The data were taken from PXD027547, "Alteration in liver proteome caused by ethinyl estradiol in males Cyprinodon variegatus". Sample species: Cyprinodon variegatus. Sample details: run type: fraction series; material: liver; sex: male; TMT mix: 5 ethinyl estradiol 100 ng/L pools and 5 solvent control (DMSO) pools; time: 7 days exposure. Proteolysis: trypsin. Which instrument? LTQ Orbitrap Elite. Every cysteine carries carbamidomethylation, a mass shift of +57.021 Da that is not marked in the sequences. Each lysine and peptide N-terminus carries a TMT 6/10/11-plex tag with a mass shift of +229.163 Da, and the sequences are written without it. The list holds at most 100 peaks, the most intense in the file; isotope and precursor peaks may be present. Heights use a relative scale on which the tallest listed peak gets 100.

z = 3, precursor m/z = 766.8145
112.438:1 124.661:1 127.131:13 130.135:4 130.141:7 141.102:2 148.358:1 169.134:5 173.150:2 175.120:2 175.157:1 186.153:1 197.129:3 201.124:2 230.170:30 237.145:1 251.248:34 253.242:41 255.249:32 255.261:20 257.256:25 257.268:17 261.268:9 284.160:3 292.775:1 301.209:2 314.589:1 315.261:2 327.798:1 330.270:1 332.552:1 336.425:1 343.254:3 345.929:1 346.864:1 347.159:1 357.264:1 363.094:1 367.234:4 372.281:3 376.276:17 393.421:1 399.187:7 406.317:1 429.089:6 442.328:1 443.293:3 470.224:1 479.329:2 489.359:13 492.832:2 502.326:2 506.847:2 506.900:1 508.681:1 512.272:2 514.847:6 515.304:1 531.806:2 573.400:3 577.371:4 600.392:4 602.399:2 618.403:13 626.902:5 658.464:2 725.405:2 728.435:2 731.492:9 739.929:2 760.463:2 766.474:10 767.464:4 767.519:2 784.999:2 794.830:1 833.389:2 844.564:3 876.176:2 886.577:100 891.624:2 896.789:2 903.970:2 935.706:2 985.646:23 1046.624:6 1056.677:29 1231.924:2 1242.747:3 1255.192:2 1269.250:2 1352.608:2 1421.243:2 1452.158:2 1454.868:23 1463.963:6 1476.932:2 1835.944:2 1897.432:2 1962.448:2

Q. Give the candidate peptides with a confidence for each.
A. AKLDVAPVSDIIEIK, almost certain

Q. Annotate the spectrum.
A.
  127.131 reporter
  130.135 reporter
  130.141 reporter
  169.134 internal-PV-CO
  197.129 internal-PV
  230.170 tag ion
  284.160 internal-PVS
  301.209 b1
  367.234 internal-VAPV
  376.276 y1
  399.187 internal-PVSD
  489.359 y2
  512.272 internal-PVSDI
  515.304 y7-NH3(2+)
  577.371 b7(2+)
  600.392 y3-H2O
  618.403 y3
  626.902 b8(2+)
  658.464 b2
  731.492 y4
  844.564 y5
  886.577 b4
  985.646 b5
  1046.624 y7
  1056.677 b6
  1242.747 y9
  1454.868 b10